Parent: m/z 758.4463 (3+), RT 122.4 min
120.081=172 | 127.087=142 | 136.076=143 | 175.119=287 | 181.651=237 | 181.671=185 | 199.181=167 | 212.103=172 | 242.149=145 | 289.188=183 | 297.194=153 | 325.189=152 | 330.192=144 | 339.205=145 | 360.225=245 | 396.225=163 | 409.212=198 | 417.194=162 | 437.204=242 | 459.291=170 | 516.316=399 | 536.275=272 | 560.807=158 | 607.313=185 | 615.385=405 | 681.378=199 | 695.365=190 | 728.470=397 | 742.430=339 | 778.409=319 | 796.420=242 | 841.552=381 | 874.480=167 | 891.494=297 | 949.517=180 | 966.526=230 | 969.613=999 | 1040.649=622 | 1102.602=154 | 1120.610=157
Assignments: {"y3 +AAK": 289.188, "y4 +A": 360.225, "y5 +V": 459.291, "y6 +G": 516.316, "y7 +V": 615.385, "y8 +L": 728.470, "y9 +L": 841.552, "y11 +GA": 969.613, "y12 +A": 1040.649, "b8": 796.420, "b10 +IG": 966.526, "b12 +PG": 1120.610, "b4-NH3": 437.204, "b5-NH3": 536.275, "b6-NH3": 607.313, "b8-H2O": 778.409, "b9-H2O": 891.494, "b12-H2O": 1102.602, "internal-GPG": 212.103, "internal-VAA": 242.149, "internal-IGPG": 325.189, "internal-PGLA": 339.205, "internal-PGLAG": 396.225}
Candidate peptides:
1) QPDIVAATIGPGLAGALLVGVAAAK - 99%
Modified residues: none
Chemical formula: C103H177N27O30
Calculated monoisotopic mass: 2272.3155 Da
Mass error: +0.7 ppm
Bond coverage: 12 of 24
Protein: tRNA N6-adenosine threonylcarbamoyltransferase (tsaD, P9WHT7)
Location: 75-99
Protein's organism: Mycobacterium tuberculosis
Neutral mass: 2272.317 Da
Residues whose order the peaks leave open: Q1-T8, I9-G10, P11-G12, G15-A16, A23-K25

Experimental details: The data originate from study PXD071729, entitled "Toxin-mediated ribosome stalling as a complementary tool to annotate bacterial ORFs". Species: Mycobacterium tuberculosis H37Rv. The peptides result from digestion with trypsin. Instrument of acquisition: Orbitrap Eclipse.